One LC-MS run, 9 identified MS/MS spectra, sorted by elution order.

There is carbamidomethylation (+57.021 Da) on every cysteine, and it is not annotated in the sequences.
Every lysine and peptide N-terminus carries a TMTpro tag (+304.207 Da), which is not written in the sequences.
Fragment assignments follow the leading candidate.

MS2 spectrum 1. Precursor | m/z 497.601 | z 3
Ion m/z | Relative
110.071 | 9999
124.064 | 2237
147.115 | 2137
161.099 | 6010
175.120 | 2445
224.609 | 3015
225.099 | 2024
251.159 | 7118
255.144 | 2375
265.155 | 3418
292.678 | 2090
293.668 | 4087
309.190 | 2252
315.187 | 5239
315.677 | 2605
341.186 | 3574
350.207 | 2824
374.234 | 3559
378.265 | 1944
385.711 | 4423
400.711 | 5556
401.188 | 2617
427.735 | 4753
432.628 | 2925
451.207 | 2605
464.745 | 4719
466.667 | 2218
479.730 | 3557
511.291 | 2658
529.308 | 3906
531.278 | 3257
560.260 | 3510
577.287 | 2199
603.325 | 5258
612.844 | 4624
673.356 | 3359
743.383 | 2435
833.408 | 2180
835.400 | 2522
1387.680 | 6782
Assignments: 175.120 = y1 +R | 673.356 = y6 | 529.308 = b2 +SH | 265.155 = b2²⁺ | 315.677 = b3²⁺ +T | 255.144 = y2-NH3 | 511.291 = b2-H2O | 400.711 = b5-H2O²⁺ | 110.071 = immonium H
Putative IDs:
1. SHTSTATQTPR 90%
Formula: C55[13C]7H104N18[15N]2O22; Intensity explained: 25%; Stretches of unproven order: S1-H2, S4-T5, A6-P10

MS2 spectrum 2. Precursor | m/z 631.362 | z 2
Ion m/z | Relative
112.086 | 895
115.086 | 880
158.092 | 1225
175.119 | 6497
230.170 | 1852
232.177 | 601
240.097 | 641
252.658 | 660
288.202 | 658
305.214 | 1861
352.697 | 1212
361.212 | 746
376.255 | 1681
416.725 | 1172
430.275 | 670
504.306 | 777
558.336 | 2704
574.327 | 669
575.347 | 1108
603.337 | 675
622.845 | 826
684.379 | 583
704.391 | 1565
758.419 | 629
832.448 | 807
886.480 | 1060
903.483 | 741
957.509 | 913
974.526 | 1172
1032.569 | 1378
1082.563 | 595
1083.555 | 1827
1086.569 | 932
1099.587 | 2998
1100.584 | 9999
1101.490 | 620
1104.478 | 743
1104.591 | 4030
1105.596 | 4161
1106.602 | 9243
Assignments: 175.119 = y1 +R | 288.202 = y2 +L | 430.275 = y4 +AA | 558.336 = y5 +Q | 758.419 = y7 +AE | 886.480 = y8 +Q | 376.255 = b1 +A | 504.306 = b2 +Q | 575.347 = b3 +A | 704.391 = b4 +E | 832.448 = b5 +Q | 903.483 = b6 +A | 974.526 = b7 +A | 158.092 = y1-NH3 | 957.509 = b7-NH3 | 622.845 = precursor-NH3²⁺ | 112.086 = immonium R-NH3 | 305.214 = intact tag
Putative IDs:
1. AQAEQAALR 99%
Formula: C47[13C]7H93N15[15N]2O17; Intensity explained: 36%; Stretches of unproven order: none

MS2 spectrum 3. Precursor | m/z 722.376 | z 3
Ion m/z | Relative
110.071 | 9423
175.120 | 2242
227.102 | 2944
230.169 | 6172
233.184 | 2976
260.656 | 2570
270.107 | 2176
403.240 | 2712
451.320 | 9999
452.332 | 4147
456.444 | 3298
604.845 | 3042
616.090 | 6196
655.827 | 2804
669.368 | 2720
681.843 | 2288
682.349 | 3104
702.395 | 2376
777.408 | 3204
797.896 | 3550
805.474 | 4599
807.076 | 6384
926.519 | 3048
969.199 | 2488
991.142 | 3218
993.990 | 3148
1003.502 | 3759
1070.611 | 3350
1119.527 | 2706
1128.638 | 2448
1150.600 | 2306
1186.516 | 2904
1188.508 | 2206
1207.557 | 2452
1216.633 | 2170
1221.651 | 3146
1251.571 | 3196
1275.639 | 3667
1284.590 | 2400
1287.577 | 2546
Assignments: 451.320 = y1 +K | 805.474 = y4 +PEQ | 403.240 = y4²⁺ | 1275.639 = y8 | 777.408 = b4 | 1119.527 = b7-NH3 | 110.071 = immonium H
Putative IDs:
1. ESQQLMDSHPEQK 90%
Formula: C79[13C]14H151N21[15N]4O31S; Intensity explained: 26%; Stretches of unproven order: E1-Q4, M6-H9, P10-Q12

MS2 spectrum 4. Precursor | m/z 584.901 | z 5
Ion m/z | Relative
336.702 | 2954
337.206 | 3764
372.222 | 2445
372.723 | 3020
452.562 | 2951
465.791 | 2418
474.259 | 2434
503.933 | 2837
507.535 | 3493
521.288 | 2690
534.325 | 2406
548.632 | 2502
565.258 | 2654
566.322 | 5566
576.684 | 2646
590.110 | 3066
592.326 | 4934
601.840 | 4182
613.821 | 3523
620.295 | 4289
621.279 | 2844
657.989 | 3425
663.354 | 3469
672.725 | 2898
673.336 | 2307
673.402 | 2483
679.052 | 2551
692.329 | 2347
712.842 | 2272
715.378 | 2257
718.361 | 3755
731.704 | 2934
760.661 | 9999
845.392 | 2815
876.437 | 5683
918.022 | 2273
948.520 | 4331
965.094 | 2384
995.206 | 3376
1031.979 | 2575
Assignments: 465.791 = y5²⁺ | 566.322 = y7²⁺ +SN | 601.840 = y8²⁺ +A | 876.437 = y12²⁺ | 521.288 = b2 +SE | 592.326 = b3 +A | 715.378 = b10²⁺
Putative IDs:
1. SEALPEHTPYCEASNPRPEK 90%
Formula: C114[13C]14H200N30[15N]4O41S; Intensity explained: 21%; Stretches of unproven order: S1-E2, L4-T8, P9-Y10, C11-E12, S14-N15, P16-K20

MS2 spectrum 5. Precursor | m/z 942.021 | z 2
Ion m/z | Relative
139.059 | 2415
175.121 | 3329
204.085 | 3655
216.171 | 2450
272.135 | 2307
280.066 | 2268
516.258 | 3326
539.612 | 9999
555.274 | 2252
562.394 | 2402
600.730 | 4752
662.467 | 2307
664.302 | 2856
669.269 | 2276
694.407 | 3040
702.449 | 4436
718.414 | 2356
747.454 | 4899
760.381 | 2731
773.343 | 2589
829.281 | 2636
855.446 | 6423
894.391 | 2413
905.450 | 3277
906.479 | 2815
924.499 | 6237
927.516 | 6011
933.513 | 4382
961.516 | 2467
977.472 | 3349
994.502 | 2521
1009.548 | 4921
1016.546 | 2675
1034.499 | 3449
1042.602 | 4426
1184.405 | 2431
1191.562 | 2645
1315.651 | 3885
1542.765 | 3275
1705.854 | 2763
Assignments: 694.407 = y3 +ENK | 1009.548 = y6 +SVE | 961.516 = b6 | 1042.602 = b7-H2O | 933.513 = precursor-NH3²⁺
Putative IDs:
1. AQLEQSVEENK 90%
Formula: C68[13C]14H137N17[15N]4O28; Intensity explained: 14%; Stretches of unproven order: A1-Q5, V7-E8, E9-K11

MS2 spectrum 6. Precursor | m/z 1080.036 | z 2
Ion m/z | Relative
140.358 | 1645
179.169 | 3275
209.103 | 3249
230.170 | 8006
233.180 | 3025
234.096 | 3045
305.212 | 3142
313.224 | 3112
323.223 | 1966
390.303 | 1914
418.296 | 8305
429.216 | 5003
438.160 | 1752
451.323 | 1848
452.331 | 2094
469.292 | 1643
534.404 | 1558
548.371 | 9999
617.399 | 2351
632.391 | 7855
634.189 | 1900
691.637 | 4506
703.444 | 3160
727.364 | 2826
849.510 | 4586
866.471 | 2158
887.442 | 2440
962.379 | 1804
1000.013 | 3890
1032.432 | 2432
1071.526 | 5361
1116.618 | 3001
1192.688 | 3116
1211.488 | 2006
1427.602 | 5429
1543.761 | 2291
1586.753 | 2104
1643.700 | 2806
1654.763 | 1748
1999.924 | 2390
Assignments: 451.323 = y1 +K | 548.371 = y2 +P | 866.471 = y5 +CGT | 418.296 = b1 +L | 632.391 = b3 +VD | 390.303 = a1 | 1071.526 = precursor-NH3²⁺ | 305.212 = intact tag
Putative IDs:
1. LVDAGEECDCGTPK 90%
Formula: C77[13C]14H149N19[15N]4O32S2; Intensity explained: 30%; Stretches of unproven order: V2-D3, A4-D9, C10-T12

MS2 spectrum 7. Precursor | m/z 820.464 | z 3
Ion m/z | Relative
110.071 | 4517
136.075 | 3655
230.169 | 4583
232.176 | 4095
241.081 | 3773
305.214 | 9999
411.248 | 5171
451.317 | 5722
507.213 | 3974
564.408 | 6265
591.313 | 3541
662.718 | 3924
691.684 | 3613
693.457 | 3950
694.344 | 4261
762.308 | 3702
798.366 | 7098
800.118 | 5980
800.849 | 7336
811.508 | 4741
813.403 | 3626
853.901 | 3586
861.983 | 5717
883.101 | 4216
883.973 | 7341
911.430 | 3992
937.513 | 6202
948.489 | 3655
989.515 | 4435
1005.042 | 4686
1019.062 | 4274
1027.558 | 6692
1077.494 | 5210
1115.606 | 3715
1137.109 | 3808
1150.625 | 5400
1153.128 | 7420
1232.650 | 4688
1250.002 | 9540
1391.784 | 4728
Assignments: 451.317 = y1 +K | 564.408 = y2 +L | 693.457 = y3 +E | 937.513 = y5 +ED | 1027.558 = y13²⁺ | 883.973 = b11²⁺ | 948.489 = b12²⁺ +E | 1005.042 = b13²⁺ +L | 1019.062 = y13-NH3²⁺ | 305.214 = intact tag
Putative IDs:
1. TAAENAEKVEDELK 90%
Formula: C88[13C]21H182N20[15N]6O36; Intensity explained: 29%; Stretches of unproven order: A2-V9, E10-D11

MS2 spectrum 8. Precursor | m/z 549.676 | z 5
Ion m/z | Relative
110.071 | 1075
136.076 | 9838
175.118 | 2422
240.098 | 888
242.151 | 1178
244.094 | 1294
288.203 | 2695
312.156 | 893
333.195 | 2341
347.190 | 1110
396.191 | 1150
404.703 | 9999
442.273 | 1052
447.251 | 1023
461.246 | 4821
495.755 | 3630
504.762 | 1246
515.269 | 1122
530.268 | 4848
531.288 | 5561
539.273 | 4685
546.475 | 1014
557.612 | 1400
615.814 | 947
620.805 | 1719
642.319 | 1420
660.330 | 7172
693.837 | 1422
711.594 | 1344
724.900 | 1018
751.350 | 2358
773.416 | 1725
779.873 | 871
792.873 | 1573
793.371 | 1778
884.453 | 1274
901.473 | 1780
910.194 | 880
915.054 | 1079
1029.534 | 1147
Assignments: 175.118 = y1 +R | 288.203 = y2 +L | 531.288 = y4 +NE | 660.330 = y5 +E | 773.416 = y6 +L | 901.473 = y7 +Q | 1029.534 = y8 +Q | 515.269 = y8²⁺ | 442.273 = b1 +H | 347.190 = b3²⁺ +NH | 404.703 = b4²⁺ +D | 461.246 = b5²⁺ +L | 504.762 = b6²⁺ +S | 693.837 = b9²⁺ +SYQ | 751.350 = b10²⁺ +D | 642.319 = y5-H2O | 884.453 = y7-NH3 | 396.191 = b4-NH3²⁺ | 495.755 = b6-H2O²⁺ | 539.273 = b7-H2O²⁺ | 620.805 = b8-H2O²⁺ | 792.873 = b11-H2O²⁺ | 242.151 = int(IQ) | 244.094 = int(QD) | 110.071 = immonium H | 136.076 = immonium Y | 793.371 = b11-H2O²⁺+i
Putative IDs:
1. HNHDLSSYQDTIQQLENELR 99%
Formula: C110[13C]7H183N33[15N]2O41; Intensity explained: 80%; Stretches of unproven order: N2-H3, S7-Q9, T11-I12, N17-E18

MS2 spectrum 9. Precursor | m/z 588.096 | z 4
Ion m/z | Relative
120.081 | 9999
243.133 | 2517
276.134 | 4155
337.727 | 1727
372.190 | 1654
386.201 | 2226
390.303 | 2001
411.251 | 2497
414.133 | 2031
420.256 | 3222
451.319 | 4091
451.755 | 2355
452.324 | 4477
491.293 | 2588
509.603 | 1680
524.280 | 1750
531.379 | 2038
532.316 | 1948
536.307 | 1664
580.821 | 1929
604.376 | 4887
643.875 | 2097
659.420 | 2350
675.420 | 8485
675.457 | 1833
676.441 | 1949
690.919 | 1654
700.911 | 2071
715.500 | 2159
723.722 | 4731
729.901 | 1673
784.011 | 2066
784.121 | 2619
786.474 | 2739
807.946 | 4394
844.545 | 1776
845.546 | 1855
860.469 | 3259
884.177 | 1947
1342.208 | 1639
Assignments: 451.319 = y1 +K | 659.420 = y3 +AH | 451.755 = y5²⁺ +DQ | 643.875 = y9²⁺ | 491.293 = b1 +W | 604.376 = b2 +I | 675.420 = b3 +A | 120.081 = immonium F
Putative IDs:
1. WIAFQILTAVDQAHK 99%
Formula: C98[13C]14H175N23[15N]4O27; Intensity explained: 33%; Stretches of unproven order: F4-I6, L7-V10, D11-Q12, A13-H14

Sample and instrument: This one is from Homo sapiens. Urea lysis, LysC/trypsin digestion, HLB desalting, TMT labelling with a pooled internal standard per batch, high-pH reversed-phase offline fractionation, nano C18 180-min gradient, data-dependent HCD MS/MS on Orbitrap Astral. Conditions of this sample: run type: fraction series; material: spinal cord tissue; extract: high-pH reversed-phase peptide fraction; fraction: 54. The digest was prepared with trypsin. Instrument: Orbitrap Astral, HCD.